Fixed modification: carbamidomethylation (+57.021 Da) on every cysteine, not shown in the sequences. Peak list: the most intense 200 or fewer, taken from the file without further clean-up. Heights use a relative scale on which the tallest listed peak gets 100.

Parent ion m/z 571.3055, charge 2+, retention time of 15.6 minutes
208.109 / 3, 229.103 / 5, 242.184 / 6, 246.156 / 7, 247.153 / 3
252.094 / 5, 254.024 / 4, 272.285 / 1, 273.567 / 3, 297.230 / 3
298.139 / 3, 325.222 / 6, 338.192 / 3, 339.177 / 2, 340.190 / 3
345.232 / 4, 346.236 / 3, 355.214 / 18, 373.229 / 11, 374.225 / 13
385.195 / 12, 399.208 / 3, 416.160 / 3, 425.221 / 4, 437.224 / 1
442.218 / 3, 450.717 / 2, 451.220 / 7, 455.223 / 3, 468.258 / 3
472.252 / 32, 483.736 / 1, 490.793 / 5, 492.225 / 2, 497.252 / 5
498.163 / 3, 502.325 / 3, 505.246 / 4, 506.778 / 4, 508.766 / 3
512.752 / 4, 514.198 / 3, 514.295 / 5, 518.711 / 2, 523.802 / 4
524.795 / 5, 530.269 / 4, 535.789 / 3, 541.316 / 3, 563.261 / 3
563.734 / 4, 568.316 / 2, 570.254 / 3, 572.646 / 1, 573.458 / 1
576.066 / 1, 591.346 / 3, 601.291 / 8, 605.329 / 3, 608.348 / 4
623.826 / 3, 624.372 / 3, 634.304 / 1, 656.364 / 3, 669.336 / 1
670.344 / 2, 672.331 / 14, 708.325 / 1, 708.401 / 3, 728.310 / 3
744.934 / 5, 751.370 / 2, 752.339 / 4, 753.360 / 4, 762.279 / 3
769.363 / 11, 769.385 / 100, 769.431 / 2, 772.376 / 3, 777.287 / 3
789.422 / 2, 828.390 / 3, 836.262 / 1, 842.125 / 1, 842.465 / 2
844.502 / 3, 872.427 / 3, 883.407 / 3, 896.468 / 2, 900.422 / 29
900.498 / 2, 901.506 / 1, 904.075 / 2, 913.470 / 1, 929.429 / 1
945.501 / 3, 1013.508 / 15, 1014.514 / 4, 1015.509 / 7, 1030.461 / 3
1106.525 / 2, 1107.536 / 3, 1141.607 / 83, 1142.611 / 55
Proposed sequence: KLMPAEPEAR (prob. 99%)
Mods: none
Bonds covered: 7 of 9
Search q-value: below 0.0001
Protein match: ABC transporter, ATP-binding protein (BruAb1_0711, Q57E48)
Taxon: Brucella abortus
Order not shown by the fragments: P7-E8, A9-R10
Assigned peaks:
mz,ion
246.156,y(2)
472.252,y(4)
601.291,y(5)
672.331,y(6)
769.385,y(7)
385.195,y(7)++
900.422,y(8)
450.717,y(8)++
1013.508,y(9)
242.184,b(2)
373.229,b(3)
541.316,b(5)
455.223,y(4)-NH3
751.370,y(7)-H2O
883.407,y(8)-NH3
355.214,b(3)-H2O
345.232,a(3)
1141.607,precursor
229.103,MP internal
298.139,PAE internal
1014.514,y(9) isotope
1142.611,precursor isotope

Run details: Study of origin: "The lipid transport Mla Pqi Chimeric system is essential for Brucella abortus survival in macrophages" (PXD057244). Sample from Brucella abortus. Conditions of this sample: material: cell lysate; extract: Strep-tag affinity pull-down of MpcA (MagStrep XT beads). Protease used: trypsin. The peptides were measured on timsTOF Pro.